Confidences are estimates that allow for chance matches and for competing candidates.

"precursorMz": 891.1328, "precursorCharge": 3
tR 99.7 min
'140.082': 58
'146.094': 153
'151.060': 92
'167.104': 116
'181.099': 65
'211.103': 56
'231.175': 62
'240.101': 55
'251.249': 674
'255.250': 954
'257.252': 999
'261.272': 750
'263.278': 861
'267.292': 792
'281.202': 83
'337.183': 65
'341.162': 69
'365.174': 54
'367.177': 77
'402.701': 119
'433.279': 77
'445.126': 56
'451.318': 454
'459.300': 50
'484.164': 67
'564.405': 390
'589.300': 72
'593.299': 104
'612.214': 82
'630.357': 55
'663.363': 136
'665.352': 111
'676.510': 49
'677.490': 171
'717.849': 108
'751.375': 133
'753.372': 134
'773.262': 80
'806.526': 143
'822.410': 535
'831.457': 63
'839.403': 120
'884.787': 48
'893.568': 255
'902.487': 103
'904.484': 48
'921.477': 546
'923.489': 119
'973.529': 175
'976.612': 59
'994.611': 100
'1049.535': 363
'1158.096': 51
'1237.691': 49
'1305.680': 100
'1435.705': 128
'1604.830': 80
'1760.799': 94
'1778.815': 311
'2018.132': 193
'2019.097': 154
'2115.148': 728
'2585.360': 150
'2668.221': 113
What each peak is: y1 +K[TMTpro] at 451.32; y2 +L at 564.41; y3 +L at 677.49; y4 +E at 806.53; y5 +S at 893.57; y6 +T at 994.61; y8 +DQ at 1237.69; b1 +[TMTpro]-Q at 433.28; b2 +C[Carbamidomethyl] at 593.30; b4 +AS at 751.38; b5 +A at 822.41; b6 +V at 921.48; b7 +Q at 1049.54; b9 +QQ at 1305.68; b13 at 1778.82; y6-H2O at 976.61; y11-H2O at 1604.83; b13-H2O at 1760.80
Candidates:
1. [TMTpro]-QC[Carbamidomethyl]ASAVQQQEDQTSELLK[TMTpro] (firm)
PTMs: a TMTpro tag on the N-terminus, carbamidomethylation on C2 and a TMTpro tag on K18 | Calculated mass: 2670.3780 Da | Precursor error: -0.5 ppm | Share of listed intensity explained: 30% | Backbone bonds with an ion: 14 of 17 | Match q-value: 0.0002 | Measured neutral mass: 2670.377 Da | Order not shown by the fragments: A3-S4, D11-Q12

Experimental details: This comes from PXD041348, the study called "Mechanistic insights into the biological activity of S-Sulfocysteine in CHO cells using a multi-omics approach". Derived from Cricetulus griseus. Cleaved with trypsin. The data come from timsTOF Pro.